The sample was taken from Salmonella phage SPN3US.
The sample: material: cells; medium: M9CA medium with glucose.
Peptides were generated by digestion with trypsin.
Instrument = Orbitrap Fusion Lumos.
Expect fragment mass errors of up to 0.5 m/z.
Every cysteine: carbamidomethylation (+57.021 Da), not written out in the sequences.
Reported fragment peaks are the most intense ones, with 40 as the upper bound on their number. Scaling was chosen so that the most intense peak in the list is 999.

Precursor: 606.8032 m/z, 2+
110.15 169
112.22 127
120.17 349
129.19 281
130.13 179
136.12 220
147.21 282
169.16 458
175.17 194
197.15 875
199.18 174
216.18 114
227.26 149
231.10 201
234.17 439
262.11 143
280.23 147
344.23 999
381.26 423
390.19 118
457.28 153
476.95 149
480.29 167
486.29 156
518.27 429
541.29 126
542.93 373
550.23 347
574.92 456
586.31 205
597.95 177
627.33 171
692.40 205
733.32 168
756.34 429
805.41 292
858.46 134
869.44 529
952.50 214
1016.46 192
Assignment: (ac)-LGMLEM(ox)VFSK 0.75
Ion assignments:
imm(F)	120.17
y1-H2O	129.19
y1	147.21
y2-H2O	216.18
y2	234.17
b3	344.23
y3	381.26
b4	457.28
y4	480.29
b5	586.31
precursor-H2O^2	597.95
y5	627.33
b6	733.32
y6	756.34
y7	869.44